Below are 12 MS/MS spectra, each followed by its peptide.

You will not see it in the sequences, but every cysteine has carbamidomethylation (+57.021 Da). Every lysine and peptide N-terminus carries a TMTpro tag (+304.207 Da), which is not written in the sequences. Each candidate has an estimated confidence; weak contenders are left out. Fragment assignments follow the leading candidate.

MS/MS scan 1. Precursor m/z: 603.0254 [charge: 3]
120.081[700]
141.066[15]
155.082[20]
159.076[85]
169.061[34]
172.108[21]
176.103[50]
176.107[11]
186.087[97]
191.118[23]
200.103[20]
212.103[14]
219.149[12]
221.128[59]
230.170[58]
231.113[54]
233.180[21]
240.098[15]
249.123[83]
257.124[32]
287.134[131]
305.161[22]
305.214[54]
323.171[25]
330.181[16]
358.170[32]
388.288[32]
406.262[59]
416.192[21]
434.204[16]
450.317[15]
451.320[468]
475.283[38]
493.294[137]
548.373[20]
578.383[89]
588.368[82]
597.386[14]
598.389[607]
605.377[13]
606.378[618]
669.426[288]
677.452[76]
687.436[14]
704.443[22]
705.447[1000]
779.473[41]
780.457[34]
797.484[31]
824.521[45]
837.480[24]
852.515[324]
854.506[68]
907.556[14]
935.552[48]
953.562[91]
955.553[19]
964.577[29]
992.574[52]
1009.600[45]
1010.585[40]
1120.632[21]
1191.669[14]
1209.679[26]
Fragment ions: y1 +K = 451.32; y2 +F = 598.39; y3 +A = 669.43; y4 +Q = 797.48; y5 +G = 854.51; y6 +T = 955.55; b1 +T = 406.26; b2 +S = 493.29; b3 +L = 606.38; b4 +V = 705.45; b5 +F = 852.52; b6 +T = 953.56; b7 +G = 1010.59; b9 +QA = 1209.68; y4-H2O = 779.47; y4-NH3 = 780.46; y5-NH3 = 837.48; b2-H2O = 475.28; b3-H2O = 588.37; b4-H2O = 687.44; b6-H2O = 935.55; b7-H2O = 992.57; b8-H2O = 1120.63; b9-H2O = 1191.67; a3 = 578.38; a4 = 677.45; a5 = 824.52; int. TG-H2O = 141.07; int. TG = 159.08; int. QA-CO = 172.11; int. GQ = 186.09; int. QA = 200.10; int. FT-CO = 221.13; int. FT-H2O = 231.11; int. FT = 249.12; int. GQA = 257.12; int. TGQ = 287.13; int. TGQA = 358.17; int. FTGQ = 434.20; F immonium = 120.08; intact tag = 305.21
Candidate peptides:
1. TSLVFTGQAFK (0.99)
Protein: Titin (TTN, A0A9F5I8Y1)
Order not fixed by the main ion series: none

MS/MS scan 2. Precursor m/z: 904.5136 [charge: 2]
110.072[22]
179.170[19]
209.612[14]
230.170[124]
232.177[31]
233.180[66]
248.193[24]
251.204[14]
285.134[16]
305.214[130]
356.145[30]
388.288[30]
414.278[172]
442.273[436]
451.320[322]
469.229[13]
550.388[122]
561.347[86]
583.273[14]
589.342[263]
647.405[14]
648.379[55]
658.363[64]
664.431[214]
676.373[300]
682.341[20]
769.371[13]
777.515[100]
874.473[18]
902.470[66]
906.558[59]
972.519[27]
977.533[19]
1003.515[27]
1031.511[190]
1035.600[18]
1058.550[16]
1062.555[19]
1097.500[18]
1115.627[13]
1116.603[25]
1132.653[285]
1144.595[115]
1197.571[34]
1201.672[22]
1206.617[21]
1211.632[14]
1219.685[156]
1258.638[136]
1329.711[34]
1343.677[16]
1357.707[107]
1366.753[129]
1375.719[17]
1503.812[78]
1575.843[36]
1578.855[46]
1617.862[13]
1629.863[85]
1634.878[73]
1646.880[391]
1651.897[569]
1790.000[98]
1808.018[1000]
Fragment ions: y1 +K = 451.32; y2 +V = 550.39; y3 +N = 664.43; y4 +I = 777.52; y5 +E = 906.56; y6 +E = 1035.60; y7 +P = 1132.65; y8 +S = 1219.69; y9 +F = 1366.75; b1 +H = 442.27; b2 +F = 589.34; b3 +S = 676.37; b5 +PE = 902.47; b6 +E = 1031.51; b7 +I = 1144.60; b8 +N = 1258.64; b9 +V = 1357.71; y3-NH3 = 647.41; y7-NH3 = 1115.63; y8-H2O = 1201.67; b3-H2O = 658.36; a1 = 414.28; a2 = 561.35; a3 = 648.38; a5 = 874.47; a6 = 1003.52; a7 = 1116.60; a9 = 1329.71; precursor = 1808.02; int. PEE = 356.15; int. PEEI = 469.23; int. PEEIN = 583.27; int. PEEINV = 682.34; H immonium = 110.07; intact tag = 305.21
Candidate peptides:
1. HFSPEEINVK (0.99)
Protein: Heat shock protein beta-6 (HSPB6, A0A9F2QYC3)
Order not fixed by the main ion series: none

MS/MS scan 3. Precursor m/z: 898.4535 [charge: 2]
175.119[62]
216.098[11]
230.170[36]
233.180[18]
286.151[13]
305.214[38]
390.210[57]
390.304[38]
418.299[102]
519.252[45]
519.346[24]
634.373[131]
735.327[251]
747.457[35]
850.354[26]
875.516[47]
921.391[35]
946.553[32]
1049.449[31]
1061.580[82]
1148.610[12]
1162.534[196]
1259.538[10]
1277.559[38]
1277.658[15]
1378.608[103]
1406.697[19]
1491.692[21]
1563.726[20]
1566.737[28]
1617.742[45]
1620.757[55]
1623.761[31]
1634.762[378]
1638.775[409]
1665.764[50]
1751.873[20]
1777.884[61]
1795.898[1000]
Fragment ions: y1 +R = 175.12; y3 +SQ = 390.21; y4 +E = 519.25; y6 +SE = 735.33; y7 +D = 850.35; y8 +A = 921.39; y9 +Q = 1049.45; y10 +L = 1162.53; y11 +D = 1277.56; y12 +T = 1378.61; b1 +L = 418.30; b2 +T = 519.35; b3 +D = 634.37; b4 +L = 747.46; b5 +Q = 875.52; b6 +A = 946.55; b7 +D = 1061.58; b8 +S = 1148.61; b9 +E = 1277.66; b10 +E = 1406.70; y2-NH3 = 286.15; a1 = 390.30; precursor = 1795.90; intact tag = 305.21
Candidate peptides:
1. LTDLQADSEESQR (0.99)
Protein: Unconventional myosin-XVIIIa isoform X1 (MYO18A, A0A9F5J1H4)
Order not fixed by the main ion series: S11-Q12

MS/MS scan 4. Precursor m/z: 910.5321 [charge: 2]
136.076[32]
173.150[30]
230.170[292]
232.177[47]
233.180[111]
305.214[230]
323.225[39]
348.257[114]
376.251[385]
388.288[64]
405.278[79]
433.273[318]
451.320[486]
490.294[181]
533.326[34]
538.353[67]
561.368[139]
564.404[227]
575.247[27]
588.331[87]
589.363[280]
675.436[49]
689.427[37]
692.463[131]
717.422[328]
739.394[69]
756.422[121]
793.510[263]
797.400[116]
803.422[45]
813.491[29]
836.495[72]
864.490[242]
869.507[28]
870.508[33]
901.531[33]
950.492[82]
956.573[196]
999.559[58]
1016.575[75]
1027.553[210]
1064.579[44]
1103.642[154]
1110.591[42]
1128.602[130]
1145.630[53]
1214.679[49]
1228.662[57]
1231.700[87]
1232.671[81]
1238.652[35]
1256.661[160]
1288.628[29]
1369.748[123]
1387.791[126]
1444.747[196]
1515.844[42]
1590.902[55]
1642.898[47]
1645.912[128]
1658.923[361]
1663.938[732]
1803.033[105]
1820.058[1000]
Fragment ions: y1 +K = 451.32; y2 +L = 564.40; y3 +Q = 692.46; y4 +T = 793.51; y5 +Y = 956.57; y6 +F = 1103.64; y7 +Q = 1231.70; y9 +GV = 1387.79; b1 +Q = 433.27; b2 +G = 490.29; b3 +V = 589.36; b4 +Q = 717.42; b5 +F = 864.49; b6 +Y = 1027.55; b7 +T = 1128.60; b8 +Q = 1256.66; b9 +L = 1369.75; y3-NH3 = 675.44; y7-NH3 = 1214.68; b7-H2O = 1110.59; b8-H2O = 1238.65; a1 = 405.28; a3 = 561.37; a4 = 689.43; a5 = 836.50; a6 = 999.56; a8 = 1228.66; precursor-H2O²⁺ = 901.53; precursor = 1820.06; Y immonium = 136.08; intact tag = 305.21
Candidate peptides:
1. QGVQFYTQLK (0.99)
Protein: Methylmalonate-semialdehyde/malonate-semialdehyde dehydrogenase [acylating], mitochondrial (ALDH6A1, A0A9F3VZN7)
Order not fixed by the main ion series: none

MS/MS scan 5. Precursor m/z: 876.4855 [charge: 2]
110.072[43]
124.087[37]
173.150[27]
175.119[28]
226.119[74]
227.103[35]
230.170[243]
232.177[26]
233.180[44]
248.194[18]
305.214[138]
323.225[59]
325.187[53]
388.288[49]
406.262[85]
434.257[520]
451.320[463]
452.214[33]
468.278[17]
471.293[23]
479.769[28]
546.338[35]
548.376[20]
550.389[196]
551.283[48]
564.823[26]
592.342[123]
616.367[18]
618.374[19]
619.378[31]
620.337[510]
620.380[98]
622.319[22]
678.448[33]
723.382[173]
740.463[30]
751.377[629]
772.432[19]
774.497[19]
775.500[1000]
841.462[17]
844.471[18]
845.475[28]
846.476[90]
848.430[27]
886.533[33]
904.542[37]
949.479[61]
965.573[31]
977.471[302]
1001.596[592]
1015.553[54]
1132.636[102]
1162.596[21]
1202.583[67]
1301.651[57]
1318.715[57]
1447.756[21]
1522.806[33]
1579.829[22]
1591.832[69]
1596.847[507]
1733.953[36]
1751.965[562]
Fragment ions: y1 +K = 451.32; y2 +V = 550.39; y3 +Q = 678.45; y4 +P = 775.50; y5 +E = 904.54; y6 +P = 1001.60; y7 +M = 1132.64; y8 +W = 1318.72; b1 +E = 434.26; b2 +W = 620.34; b3 +M = 751.38; b4 +P = 848.43; b5 +E = 977.47; b7 +PQ = 1202.58; b8 +V = 1301.65; y5-H2O = 886.53; a1 = 406.26; a2 = 592.34; a3 = 723.38; a5 = 949.48; precursor = 1751.97; int. PQ = 226.12; int. PE = 227.10; int. PQV = 325.19; int. PEPQ = 452.21; int. PEPQV = 551.28; intact tag = 305.21
Candidate peptides:
1. EWMPEPQVK (0.99)
Protein: Supervillin isoform X1 (SVIL, A0A9F5IXR4)
Order not fixed by the main ion series: none

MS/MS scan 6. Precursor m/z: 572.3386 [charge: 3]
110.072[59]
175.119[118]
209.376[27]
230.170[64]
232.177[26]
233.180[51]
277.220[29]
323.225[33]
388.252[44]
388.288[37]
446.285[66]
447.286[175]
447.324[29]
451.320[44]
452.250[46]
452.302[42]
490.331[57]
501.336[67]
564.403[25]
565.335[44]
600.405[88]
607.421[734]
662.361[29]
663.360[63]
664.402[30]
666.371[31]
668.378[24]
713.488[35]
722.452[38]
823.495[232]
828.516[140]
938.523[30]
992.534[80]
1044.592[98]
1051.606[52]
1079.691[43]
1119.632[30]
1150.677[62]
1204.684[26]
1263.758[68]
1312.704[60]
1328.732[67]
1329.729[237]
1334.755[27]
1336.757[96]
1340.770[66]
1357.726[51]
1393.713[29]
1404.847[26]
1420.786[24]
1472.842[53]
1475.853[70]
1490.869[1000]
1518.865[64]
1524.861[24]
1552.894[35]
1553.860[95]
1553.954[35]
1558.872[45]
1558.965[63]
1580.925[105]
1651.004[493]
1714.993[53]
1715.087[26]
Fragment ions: y1 +R = 175.12; y2 +K = 607.42; y3 +D = 722.45; y4 +T = 823.50; y5 +D = 938.52; y6 +L = 1051.61; y7 +V = 1150.68; y8 +L = 1263.76; b1 +M[Oxidation] = 452.25; b2 +L = 565.34; b3 +V = 664.40; b2-CH4SO = 501.34; b3-CH4SO = 600.41; b4-CH4SO = 713.49; b5-CH4SO = 828.52; b7-CH4SO = 1044.59; precursor = 1714.99
Candidate peptides:
1. M[Oxidation]LVLDTDKR (0.99)
Protein: mitogen-activated protein kinase (MAPK14, A0A9F2NVZ8)
Order not fixed by the main ion series: none

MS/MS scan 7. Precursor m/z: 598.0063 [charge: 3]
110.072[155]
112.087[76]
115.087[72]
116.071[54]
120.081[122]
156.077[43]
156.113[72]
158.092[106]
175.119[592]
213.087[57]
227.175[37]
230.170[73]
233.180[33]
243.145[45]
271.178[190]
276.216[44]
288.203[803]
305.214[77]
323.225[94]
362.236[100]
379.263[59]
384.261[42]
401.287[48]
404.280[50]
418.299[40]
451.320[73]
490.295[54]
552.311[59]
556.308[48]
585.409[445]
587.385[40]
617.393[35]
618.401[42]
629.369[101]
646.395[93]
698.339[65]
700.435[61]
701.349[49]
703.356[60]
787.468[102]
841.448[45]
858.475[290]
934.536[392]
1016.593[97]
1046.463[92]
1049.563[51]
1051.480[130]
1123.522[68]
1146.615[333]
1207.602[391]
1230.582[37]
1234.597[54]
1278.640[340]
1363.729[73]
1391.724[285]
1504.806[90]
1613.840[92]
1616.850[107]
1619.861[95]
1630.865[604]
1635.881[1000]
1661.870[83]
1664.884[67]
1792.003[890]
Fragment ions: y1 +R = 175.12; y2 +L = 288.20; y3 +I = 401.29; y5 +AI = 585.41; y6 +D = 700.44; y7 +S = 787.47; y8 +F = 934.54; y9 +D = 1049.56; y10 +P = 1146.62; b1 +G = 362.24; b2 +Q = 490.30; b3 +R = 646.40; b5 +PD = 858.48; b8 +FSD = 1207.60; b9 +A = 1278.64; b10 +I = 1391.72; b11 +I = 1504.81; y1-NH3 = 158.09; y2-NH3 = 271.18; y3-NH3 = 384.26; b3-NH3 = 629.37; b5-NH3 = 841.45; a3 = 618.40; a10 = 1363.73; precursor = 1792.00; int. PD = 213.09; int. II = 227.18; R-NH3 immonium = 112.09; F immonium = 120.08; intact tag = 305.21
Candidate peptides:
1. GQRPDFSDAIILR (0.99)
Protein: Developmentally-regulated GTP-binding protein 2 (DRG2, A0A9F5IC02)
Order not fixed by the main ion series: none

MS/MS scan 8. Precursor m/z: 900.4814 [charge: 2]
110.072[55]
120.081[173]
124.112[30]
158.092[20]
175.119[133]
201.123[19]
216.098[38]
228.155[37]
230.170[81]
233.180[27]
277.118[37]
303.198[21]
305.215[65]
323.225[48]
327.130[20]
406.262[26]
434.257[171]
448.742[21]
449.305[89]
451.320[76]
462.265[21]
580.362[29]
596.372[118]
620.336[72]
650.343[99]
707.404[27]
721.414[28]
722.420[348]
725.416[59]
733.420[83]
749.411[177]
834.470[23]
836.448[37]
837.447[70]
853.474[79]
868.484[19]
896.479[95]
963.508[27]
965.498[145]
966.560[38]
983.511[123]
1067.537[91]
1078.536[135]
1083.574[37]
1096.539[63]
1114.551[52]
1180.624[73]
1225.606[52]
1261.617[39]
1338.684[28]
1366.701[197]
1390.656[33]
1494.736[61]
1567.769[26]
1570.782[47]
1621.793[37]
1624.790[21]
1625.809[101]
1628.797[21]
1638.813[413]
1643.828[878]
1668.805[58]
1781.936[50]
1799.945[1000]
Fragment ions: y1 +R = 175.12; y4 +SSL = 462.27; y6 +FL = 722.42; y7 +D = 837.45; y9 +TE = 1067.54; y10 +L = 1180.62; y11 +W = 1366.70; b1 +E = 434.26; b2 +W = 620.34; b3 +L = 733.42; b4 +T = 834.47; b5 +E = 963.51; b6 +D = 1078.54; b7 +F = 1225.61; b8 +L = 1338.68; y1-NH3 = 158.09; b10-H2O = 1494.74; a1 = 406.26; precursor = 1799.95; F immonium = 120.08; intact tag = 305.22
Candidate peptides:
1. EWLTEDFLSSLR (0.99)
Protein: Probable D-lactate dehydrogenase, mitochondrial (LDHD, A0A9F2NR12)
Order not fixed by the main ion series: S9-L11

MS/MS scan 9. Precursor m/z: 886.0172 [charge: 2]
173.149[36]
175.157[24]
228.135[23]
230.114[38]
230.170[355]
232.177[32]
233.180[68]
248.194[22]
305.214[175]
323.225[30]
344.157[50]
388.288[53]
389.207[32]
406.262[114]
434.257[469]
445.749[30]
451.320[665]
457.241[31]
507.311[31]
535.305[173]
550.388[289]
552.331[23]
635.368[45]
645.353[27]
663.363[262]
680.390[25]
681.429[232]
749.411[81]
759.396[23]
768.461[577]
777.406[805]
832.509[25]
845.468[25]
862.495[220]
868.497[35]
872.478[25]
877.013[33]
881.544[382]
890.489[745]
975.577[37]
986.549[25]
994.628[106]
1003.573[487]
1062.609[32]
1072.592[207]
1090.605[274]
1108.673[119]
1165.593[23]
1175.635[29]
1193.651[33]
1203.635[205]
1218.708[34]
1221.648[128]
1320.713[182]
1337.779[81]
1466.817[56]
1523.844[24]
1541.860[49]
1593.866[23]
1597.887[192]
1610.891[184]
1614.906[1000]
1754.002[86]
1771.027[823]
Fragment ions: y1 +K = 451.32; y2 +V = 550.39; y3 +M = 681.43; y4 +S = 768.46; y5 +I = 881.54; y6 +I = 994.63; y7 +N = 1108.67; y9 +TQ = 1337.78; b1 +E = 434.26; b2 +T = 535.31; b3 +Q = 663.36; b4 +N = 777.41; b5 +I = 890.49; b6 +I = 1003.57; b7 +S = 1090.61; b8 +M = 1221.65; b9 +V = 1320.71; y8-H2O = 1218.71; b3-H2O = 645.35; b4-H2O = 759.40; b5-H2O = 872.48; b6-NH3 = 986.55; b7-H2O = 1072.59; b8-H2O = 1203.64; a1 = 406.26; a2 = 507.31; a3 = 635.37; a4 = 749.41; a5 = 862.50; a6 = 975.58; a7 = 1062.61; a8 = 1193.65; precursor-H2O²⁺ = 877.01; precursor = 1771.03; int. NI = 228.14; int. TQ = 230.11; int. TQN = 344.16; int. TQNI = 457.24; intact tag = 305.21
Candidate peptides:
1. ETQNIISMVK (0.99)
Protein: Nebulette isoform X1 (NEBL, A0A9F2NVJ8)
Order not fixed by the main ion series: none

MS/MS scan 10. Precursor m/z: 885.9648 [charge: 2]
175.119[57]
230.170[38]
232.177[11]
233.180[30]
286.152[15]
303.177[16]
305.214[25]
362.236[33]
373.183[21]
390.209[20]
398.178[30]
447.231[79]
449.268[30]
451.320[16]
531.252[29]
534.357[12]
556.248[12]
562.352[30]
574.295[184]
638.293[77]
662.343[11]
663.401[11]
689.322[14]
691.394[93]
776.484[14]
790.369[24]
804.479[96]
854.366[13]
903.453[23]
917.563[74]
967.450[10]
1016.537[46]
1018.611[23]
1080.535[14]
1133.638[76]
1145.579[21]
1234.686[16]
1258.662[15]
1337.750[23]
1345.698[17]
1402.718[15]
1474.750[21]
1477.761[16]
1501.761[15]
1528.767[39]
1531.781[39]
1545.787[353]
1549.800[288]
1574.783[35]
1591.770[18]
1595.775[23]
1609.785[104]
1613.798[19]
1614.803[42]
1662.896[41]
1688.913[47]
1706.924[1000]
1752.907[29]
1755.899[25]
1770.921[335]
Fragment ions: y1 +R = 175.12; y2 +Q = 303.18; y3 +S = 390.21; y5 +TM[Oxidation] = 638.29; y7 +TD = 854.37; y8 +L = 967.45; y9 +L = 1080.54; b1 +G = 362.24; b2 +S = 449.27; b3 +L = 562.35; b4 +E = 691.39; b5 +L = 804.48; b6 +L = 917.56; b7 +T = 1018.61; b8 +D = 1133.64; b9 +T = 1234.69; y2-NH3 = 286.15; y3-NH3 = 373.18; y5-CH4SO = 574.30; y6-CH4SO = 689.32; y7-CH4SO = 790.37; y8-CH4SO = 903.45; y9-CH4SO = 1016.54; y10-CH4SO = 1145.58; y11-CH4SO = 1258.66; y12-CH4SO = 1345.70; a3 = 534.36; a4 = 663.40; a5 = 776.48; precursor = 1770.92; intact tag = 305.21
Candidate peptides:
1. GSLELLTDTM[Oxidation]SQR (0.99)
Protein: Supervillin isoform X1 (SVIL, A0A9F5IXR4)
Order not fixed by the main ion series: none

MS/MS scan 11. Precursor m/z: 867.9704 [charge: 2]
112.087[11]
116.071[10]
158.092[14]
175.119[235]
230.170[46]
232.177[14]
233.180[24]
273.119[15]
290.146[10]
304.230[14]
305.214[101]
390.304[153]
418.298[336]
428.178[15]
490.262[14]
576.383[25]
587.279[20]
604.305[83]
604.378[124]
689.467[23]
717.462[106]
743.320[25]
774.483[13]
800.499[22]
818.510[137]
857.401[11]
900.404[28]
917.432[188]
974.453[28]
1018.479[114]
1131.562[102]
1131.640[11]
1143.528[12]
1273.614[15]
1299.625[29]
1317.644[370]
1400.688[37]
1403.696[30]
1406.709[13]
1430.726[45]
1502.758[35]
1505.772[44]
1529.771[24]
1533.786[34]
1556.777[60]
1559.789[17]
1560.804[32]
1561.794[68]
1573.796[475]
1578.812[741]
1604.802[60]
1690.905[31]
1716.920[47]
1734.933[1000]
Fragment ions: y1 +R = 175.12; y2 +D = 290.15; y4 +SI = 490.26; y5 +N = 604.31; y8 +PSE = 917.43; y9 +T = 1018.48; y10 +L = 1131.56; y11 +W = 1317.64; b1 +I = 418.30; b2 +W = 604.38; b3 +L = 717.46; b4 +T = 818.51; b7 +PSE = 1131.64; y1-NH3 = 158.09; y2-NH3 = 273.12; y5-NH3 = 587.28; y8-NH3 = 900.40; y11-H2O = 1299.63; b4-H2O = 800.50; a1 = 390.30; a2 = 576.38; a3 = 689.47; precursor = 1734.93; int. PSEN = 428.18; R-NH3 immonium = 112.09; intact tag = 305.21
Candidate peptides:
1. IWLTPSENSIDR (0.99)
Protein: Acyl-coenzyme A thioesterase THEM4 (THEM4, A0A9F2N6E3)
Order not fixed by the main ion series: P5-E7, S9-I10

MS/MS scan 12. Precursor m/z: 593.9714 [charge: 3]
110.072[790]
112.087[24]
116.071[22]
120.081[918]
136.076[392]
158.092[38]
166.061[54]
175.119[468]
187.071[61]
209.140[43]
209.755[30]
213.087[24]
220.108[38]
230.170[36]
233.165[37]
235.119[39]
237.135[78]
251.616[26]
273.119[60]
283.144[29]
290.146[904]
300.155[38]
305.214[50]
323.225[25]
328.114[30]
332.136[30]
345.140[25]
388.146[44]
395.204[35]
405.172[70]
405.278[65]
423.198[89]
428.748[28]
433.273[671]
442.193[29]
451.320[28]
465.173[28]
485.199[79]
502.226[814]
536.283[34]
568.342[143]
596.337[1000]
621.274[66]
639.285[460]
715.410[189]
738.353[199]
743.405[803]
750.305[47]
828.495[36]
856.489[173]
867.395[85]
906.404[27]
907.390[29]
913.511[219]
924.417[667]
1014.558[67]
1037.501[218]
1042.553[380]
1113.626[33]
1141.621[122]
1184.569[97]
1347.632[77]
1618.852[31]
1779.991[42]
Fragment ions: y1 +R = 175.12; y2 +D = 290.15; y3 +D = 405.17; y4 +P = 502.23; y4²⁺ = 251.62; y5 +H = 639.29; y6 +V = 738.35; y7 +E = 867.40; y8 +G = 924.42; y9 +I = 1037.50; y10 +F = 1184.57; y11 +Y = 1347.63; b1 +Q = 433.27; b2 +Y = 596.34; b3 +F = 743.41; b4 +I = 856.49; b5 +G = 913.51; b6 +E = 1042.55; b7 +V = 1141.62; y1-NH3 = 158.09; y2-NH3 = 273.12; y3-NH3 = 388.15; y4-NH3 = 485.20; y5-H2O = 621.27; y8-H2O = 906.40; y8-NH3 = 907.39; a1 = 405.28; a2 = 568.34; a3 = 715.41; a4 = 828.50; a6 = 1014.56; a7 = 1113.63; int. GE = 187.07; int. VH-CO = 209.14; int. PD = 213.09; int. HP = 235.12; int. VH = 237.14; int. IGE = 300.16; int. PDD = 328.11; int. GEVH = 423.20; int. HPDD = 465.17; H immonium = 110.07; R-NH3 immonium = 112.09; F immonium = 120.08; Y immonium = 136.08; intact tag = 305.21
Candidate peptides:
1. QYFIGEVHPDDR (0.99)
Protein: Cytochrome b5 type B (LOC103057694, A0A9F5N371)
Order not fixed by the main ion series: none

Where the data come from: Species sampled: Python bivittatus. The protease here was trypsin. The mass spectrometer used for acquisition was Q Exactive HF-X. The peak lists were processed by MaxQuant, which moves fragments of known charge to their 1+ m/z.